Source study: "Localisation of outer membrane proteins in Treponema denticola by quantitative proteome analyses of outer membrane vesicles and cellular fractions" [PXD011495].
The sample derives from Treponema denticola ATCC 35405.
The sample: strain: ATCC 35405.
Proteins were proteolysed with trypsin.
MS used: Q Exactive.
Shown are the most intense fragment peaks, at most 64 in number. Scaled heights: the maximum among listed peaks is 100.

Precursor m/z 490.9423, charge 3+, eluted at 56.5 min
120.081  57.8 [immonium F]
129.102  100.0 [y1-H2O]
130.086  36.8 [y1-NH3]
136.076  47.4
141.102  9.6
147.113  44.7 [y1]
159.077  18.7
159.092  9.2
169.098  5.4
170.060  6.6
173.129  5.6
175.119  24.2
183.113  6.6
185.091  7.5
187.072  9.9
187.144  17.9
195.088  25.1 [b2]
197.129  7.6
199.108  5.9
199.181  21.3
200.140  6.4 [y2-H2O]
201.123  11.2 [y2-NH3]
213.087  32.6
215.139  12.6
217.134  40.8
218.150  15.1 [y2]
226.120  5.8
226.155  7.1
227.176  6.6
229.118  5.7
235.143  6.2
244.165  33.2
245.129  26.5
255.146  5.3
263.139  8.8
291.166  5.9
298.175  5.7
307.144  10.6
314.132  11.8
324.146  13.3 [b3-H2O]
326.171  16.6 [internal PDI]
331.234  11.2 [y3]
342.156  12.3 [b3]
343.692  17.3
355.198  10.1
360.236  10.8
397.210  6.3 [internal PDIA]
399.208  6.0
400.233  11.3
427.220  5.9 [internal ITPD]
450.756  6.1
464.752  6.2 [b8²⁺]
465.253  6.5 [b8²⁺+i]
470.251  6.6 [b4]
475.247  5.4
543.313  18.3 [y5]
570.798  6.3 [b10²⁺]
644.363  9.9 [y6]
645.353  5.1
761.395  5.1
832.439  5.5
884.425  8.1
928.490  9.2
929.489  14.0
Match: HGFKPFITPDIAK, 99%
Molecular formula: C71H107N17O17; Calculated mass: 1469.8031 Da; Error: +1.3 ppm; From protein: Serine--tRNA ligase (serS, Q73KB2); Organism: Treponema denticola; Neutral mass: 1469.805 Da